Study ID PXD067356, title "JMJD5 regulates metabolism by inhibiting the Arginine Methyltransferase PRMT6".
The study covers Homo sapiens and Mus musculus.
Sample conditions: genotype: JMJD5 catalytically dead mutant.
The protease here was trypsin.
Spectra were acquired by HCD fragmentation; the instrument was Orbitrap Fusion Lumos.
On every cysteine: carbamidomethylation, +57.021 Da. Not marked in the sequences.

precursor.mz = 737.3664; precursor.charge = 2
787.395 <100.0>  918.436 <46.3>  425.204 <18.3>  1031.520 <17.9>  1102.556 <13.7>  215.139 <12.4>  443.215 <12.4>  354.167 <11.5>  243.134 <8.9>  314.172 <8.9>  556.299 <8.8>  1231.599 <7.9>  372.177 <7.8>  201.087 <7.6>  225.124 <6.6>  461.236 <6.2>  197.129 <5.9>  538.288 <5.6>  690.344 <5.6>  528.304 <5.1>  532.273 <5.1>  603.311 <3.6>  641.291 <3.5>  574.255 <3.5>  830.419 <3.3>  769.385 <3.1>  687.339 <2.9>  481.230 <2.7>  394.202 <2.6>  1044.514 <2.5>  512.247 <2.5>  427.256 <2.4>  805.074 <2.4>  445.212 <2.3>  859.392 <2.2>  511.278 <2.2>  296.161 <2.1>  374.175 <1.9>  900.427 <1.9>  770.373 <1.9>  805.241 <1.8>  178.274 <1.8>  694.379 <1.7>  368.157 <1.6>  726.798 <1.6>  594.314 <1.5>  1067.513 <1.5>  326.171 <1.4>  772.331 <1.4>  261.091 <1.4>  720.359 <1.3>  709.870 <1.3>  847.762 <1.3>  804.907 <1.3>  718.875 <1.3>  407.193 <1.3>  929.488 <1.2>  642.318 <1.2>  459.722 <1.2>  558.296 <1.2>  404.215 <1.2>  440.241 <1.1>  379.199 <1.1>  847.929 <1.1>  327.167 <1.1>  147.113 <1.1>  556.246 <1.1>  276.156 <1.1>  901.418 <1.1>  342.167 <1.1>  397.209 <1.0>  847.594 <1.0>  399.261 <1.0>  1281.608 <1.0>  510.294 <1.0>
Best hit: ELEALMPSAAGQEK
Match probability: 99%
Modified residues: none; Formula: C62H104N16O23S; Theoretical neutral mass: 1472.7181 Da; Precursor mass error: +0.1 ppm; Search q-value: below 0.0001; Neutral mass: 1472.718 Da
Annotation: [(147.113, "y1"), (276.156, "y2"), (404.215, "y3"), (461.236, "y4"), (532.273, "y5"), (603.311, "y6"), (690.344, "y7"), (787.395, "y8"), (394.202, "y8 2+"), (918.436, "y9"), (459.722, "y9 2+"), (1031.520, "y10"), (1102.556, "y11"), (1231.599, "y12"), (243.134, "b2"), (372.177, "b3"), (443.215, "b4"), (556.299, "b5"), (687.339, "b6"), (769.385, "y8-H2O"), (770.373, "y8-NH3"), (900.427, "y9-H2O"), (901.418, "y9-NH3"), (225.124, "b2-H2O"), (354.167, "b3-H2O"), (425.204, "b4-H2O"), (538.288, "b5-H2O"), (215.139, "a2"), (528.304, "a5"), (201.087, "internal EA"), (296.161, "internal LEA-H2O"), (314.172, "internal LEA"), (327.167, "internal PSAA"), (427.256, "internal LEAL"), (445.212, "internal EALM"), (512.247, "internal PSAAGQ")]